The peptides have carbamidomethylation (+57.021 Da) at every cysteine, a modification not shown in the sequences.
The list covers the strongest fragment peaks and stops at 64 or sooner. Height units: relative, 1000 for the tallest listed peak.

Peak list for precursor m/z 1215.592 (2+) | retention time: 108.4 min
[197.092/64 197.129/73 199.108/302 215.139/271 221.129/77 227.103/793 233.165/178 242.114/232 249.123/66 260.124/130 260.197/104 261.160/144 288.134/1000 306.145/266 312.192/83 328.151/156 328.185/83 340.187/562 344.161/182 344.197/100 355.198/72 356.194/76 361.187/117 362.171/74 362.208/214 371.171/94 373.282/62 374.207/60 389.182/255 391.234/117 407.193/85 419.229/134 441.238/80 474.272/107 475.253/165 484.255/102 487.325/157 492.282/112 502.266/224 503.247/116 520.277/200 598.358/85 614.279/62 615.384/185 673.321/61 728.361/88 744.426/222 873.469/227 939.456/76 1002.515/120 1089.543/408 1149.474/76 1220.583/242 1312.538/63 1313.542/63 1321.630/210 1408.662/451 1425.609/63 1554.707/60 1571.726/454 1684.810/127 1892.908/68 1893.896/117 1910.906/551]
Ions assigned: y2 +LK = 260.197, y3 +L = 373.282, y4 +N = 487.325, y5 +Q = 615.384, y6 +E = 744.426, y7 +E = 873.469, y8 +E = 1002.515, y9 +S = 1089.543, y10 +M = 1220.583, y11 +T = 1321.630, y12 +S = 1408.662, y13 +Y = 1571.726, y14 +I = 1684.810, y16 +PE = 1910.906, b3 +GTF = 306.145, b4 +L = 419.229, b5 +T = 520.277, y5-NH3 = 598.358, y13-NH3 = 1554.707, y16-H2O = 1892.908, y16-NH3 = 1893.896, b3-H2O = 288.134, b5-H2O = 502.266, b7-H2O = 728.361, a4 = 391.234, a5 = 492.282, LT-H2O internal = 197.129, TP internal = 199.108, LT internal = 215.139, TF-CO internal = 221.129, PE internal = 227.103, FL-CO internal = 233.165, TF internal = 249.123, FL internal = 261.160, LTP internal = 312.192, TPE internal = 328.151, PEI internal = 340.187, TFL-H2O internal = 344.197, QNL internal = 356.194, TFL internal = 362.208, LTPE internal = 441.238, PEIY internal = 503.247
Top candidate: GTFLTPEIYSTMSEEEQNLLK
ID confidence: firm, 99%
Formula: C107H168N24O38S
Theoretical neutral mass: 2429.1672 Da
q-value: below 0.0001
Precursor neutral mass: 2429.169 Da

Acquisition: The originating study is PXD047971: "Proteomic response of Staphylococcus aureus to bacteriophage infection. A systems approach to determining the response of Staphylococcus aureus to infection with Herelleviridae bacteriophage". Sample from Staphylococcus aureus. Sample conditions: strain: SA191REV (sequence type 239); material: cells; medium: LB. Protein cleavage by trypsin. MS used: Q Exactive HF.